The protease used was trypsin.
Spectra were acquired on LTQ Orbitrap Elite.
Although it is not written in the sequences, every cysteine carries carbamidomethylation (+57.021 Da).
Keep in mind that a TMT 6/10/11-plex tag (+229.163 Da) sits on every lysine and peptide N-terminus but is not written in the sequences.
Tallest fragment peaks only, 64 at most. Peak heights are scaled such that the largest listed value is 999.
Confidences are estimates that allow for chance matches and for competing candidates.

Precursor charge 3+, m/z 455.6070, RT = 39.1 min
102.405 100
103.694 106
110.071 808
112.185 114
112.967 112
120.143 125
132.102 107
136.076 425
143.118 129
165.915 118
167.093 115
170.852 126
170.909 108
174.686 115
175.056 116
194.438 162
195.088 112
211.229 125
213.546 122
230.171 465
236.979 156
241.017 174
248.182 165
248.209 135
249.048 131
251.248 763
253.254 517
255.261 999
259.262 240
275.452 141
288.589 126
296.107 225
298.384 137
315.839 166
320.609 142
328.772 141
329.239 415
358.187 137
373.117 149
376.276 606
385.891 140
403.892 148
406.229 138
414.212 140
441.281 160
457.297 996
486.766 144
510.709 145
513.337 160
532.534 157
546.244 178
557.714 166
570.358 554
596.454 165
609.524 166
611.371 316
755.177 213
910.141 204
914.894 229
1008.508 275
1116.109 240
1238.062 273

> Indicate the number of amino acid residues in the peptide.
A total of 9 residues.

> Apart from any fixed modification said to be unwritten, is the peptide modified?
No, none to report.

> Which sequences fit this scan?
VQPGSPGHK
Confidence: confident

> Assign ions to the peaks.
376.276 -> y1 | 513.337 -> y2 | 570.358 -> y3 | 406.229 -> y6^2+ | 329.239 -> b1 | 457.297 -> b2 | 611.371 -> b4 | 486.766 -> b8-NH3^2+ | 110.071 -> immonium H | 230.171 -> intact tag

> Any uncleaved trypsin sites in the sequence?
No site was missed.

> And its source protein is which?
PDZ GRASP-type domain-containing protein (MGAL_10B008365, A0A8B6BRR1), residues 22 to 30.

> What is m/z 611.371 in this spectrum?
The annotation at m/z 611.371 is b4, which stands for the first 4 residues (VQPG), charge 1+.